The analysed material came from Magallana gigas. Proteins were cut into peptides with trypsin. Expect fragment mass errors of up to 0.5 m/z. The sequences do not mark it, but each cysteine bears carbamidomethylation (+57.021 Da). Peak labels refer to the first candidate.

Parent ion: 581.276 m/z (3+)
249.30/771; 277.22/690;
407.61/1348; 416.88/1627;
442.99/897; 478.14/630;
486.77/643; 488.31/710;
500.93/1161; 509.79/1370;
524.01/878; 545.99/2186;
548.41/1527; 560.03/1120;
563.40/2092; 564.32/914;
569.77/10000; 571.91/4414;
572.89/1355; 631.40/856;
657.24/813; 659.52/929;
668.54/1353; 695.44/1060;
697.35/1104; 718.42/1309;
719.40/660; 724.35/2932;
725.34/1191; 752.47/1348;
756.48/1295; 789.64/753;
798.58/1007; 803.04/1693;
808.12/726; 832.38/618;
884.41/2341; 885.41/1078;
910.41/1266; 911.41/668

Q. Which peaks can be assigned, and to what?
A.
724.35: y6
803.04: y13^2
416.88: b7^2
509.79: b8^2
668.54: b11^2
752.47: y12^2
910.41: y7
725.34: y6 13C
500.93: b8-18^2
695.44: b6
798.58: b13^2
659.52: b11-18^2
789.64: b13-18^2
911.41: y7 13C
478.14: y4
832.38: b7

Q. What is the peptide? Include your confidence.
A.
* HTDNINHWFVAMEK | secure

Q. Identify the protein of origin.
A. Ras GTPase-activating-like protein IQGAP1 (A0A8W8HRH0), residues 108 to 121; it is shared, with other genes numbering 2.

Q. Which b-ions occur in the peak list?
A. b6, b7, b8, b11 and b13.